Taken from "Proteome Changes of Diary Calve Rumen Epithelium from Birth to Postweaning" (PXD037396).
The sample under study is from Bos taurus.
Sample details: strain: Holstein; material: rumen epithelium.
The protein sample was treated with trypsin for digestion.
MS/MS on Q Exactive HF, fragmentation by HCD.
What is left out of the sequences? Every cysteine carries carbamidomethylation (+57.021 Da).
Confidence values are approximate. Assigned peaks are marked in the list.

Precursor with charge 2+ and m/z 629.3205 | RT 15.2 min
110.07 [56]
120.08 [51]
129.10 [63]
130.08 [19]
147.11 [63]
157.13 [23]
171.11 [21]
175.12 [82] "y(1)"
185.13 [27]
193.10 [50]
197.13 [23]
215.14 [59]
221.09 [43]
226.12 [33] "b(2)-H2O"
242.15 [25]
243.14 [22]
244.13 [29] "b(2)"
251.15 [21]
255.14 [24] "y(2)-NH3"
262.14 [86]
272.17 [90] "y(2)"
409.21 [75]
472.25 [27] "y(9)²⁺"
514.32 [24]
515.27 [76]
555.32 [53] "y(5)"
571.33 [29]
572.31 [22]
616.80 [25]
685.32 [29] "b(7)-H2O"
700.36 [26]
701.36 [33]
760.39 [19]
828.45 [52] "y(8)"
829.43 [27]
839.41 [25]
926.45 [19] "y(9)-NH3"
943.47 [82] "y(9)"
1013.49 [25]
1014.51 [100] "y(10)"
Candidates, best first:
  DKADSSVPSVPR, probability 99%
Monoisotopic mass: 1256.6361 Da | Bond coverage: 6 of 11 | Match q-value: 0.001